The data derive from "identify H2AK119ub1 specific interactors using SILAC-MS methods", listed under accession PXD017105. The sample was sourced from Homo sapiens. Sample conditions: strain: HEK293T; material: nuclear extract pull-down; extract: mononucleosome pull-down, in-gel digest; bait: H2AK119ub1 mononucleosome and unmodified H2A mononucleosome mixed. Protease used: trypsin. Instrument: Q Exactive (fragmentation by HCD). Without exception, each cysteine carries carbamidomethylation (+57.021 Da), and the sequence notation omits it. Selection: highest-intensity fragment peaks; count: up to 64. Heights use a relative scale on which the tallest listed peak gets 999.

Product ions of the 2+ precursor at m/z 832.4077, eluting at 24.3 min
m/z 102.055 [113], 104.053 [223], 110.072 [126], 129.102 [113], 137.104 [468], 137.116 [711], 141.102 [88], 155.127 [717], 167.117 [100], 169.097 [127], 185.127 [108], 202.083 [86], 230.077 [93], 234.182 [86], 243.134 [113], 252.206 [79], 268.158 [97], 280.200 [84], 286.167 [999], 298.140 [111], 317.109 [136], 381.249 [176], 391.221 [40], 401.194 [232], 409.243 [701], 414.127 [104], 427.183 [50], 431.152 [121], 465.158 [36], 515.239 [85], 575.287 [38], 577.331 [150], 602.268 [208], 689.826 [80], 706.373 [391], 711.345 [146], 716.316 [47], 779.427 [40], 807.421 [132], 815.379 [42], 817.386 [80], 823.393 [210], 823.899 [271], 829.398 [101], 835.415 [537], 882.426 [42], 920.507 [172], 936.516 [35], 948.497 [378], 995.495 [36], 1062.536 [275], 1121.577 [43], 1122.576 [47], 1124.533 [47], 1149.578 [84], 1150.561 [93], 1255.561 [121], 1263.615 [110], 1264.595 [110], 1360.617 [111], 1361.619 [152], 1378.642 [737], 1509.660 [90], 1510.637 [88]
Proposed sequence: R(+10.01)IEPAEELNSNDMK(+8.01)
Confidence: near certain
Molecular formula: C55[13C]12H112N14[15N]6O26S; Calculated monoisotopic mass: 1662.8002 Da; Mass error: +0.4 ppm; Intensity explained: 81%; Source protein: Proliferation marker protein Ki-67 (MKI67, P46013); Observed mass: 1662.801 Da
Fragment assignments: 102.055: immonium E, 104.053: immonium M, 137.116: y1-H2O, 141.102: PA-CO internal, 155.127: y1, 169.097: PA internal, 202.083: NS internal, 230.077: ND internal, 243.134: IE internal, 252.206: a2, 268.158: y2-H2O, 280.200: b2, 286.167: y2, 298.140: EPA internal, 317.109: SND internal, 381.249: a3, 401.194: y3, 409.243: b3, 427.183: EPAE internal, 431.152: NSND internal, 515.239: y4, 575.287: b10++, 577.331: b5, 602.268: y5, 689.826: b12++, 706.373: b6, 716.316: y6, 807.421: a7, 823.393: prec-H2O++, 823.899: prec-NH3++, 829.398: y7, 835.415: b7, 920.507: a8, 948.497: b8, 1062.536: b9, 1121.577: a10, 1122.576: a10 13C, 1149.578: b10, 1255.561: y11, 1263.615: b11, 1361.619: b12-NH3, 1378.642: b12